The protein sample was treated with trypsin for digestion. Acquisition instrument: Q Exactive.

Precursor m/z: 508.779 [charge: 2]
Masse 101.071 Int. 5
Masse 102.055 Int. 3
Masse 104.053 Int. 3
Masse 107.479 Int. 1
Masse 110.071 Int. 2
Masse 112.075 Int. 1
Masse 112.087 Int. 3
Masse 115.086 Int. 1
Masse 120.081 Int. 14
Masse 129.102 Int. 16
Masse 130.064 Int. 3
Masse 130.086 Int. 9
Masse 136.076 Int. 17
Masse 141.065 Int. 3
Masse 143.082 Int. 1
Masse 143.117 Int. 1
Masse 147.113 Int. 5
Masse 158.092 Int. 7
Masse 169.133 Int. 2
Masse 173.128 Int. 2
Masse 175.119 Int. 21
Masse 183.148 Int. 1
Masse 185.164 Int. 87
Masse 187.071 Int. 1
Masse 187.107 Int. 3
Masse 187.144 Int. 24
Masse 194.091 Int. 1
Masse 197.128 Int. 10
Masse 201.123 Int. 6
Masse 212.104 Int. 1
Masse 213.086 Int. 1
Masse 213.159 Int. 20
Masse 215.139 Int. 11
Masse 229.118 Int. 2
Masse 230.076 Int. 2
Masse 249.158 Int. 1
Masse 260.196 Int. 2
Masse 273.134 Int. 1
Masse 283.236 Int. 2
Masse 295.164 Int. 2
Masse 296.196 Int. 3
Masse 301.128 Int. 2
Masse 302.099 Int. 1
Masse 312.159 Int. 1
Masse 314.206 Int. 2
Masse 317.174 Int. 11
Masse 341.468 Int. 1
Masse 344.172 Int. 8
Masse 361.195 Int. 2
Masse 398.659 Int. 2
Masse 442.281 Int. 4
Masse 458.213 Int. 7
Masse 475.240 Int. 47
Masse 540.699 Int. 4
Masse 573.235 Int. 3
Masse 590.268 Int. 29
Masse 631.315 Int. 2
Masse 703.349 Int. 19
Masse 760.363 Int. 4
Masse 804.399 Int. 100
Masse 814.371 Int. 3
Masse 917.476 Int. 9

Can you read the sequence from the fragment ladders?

The precursor appears at m/z 508.779 with charge 2+; its neutral mass is 1015.543 Da.

From a start of water plus a proton (19.018), the y ions read from the C-terminal end:
y1 175.119: +156.101 = R
y2 361.195: +186.076 = W
y3 475.240: +114.045 = N
y4 590.268: +115.028 = D
y5 703.349: +113.081 = L/I
y6 804.399: +101.050 = T
y7 917.476: +113.077 = L/I
MH+ minus the last y ion: 99.07 = V

b ladder (N-terminus first), start = proton (1.007):
b2 213.159: +212.152 = maybe L/I + V; order not shown
b3 314.206: +101.047 = T

The matched sequence, VITIDNWR, has a theoretical mass of 1015.545 Da. The mass differences alone cannot distinguish L from I.

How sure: very high
Peaks accounted for:
mz,ion
112.087,imm(R-NH3)
158.092,y1-NH3
175.119,y1
185.164,a2
187.144,int. IT-CO
197.128,int. IT-H2O
201.123,int. ID-CO
213.159,b2
215.139,int. IT
229.118,int. ID
230.076,int. DN
273.134,int. NW-CO
296.196,b3-H2O
301.128,int. NW
314.206,b3
344.172,y2-NH3
361.195,y2
458.213,y3-NH3
475.240,y3
573.235,y4-NH3
590.268,y4
703.349,y5
804.399,y6
917.476,y7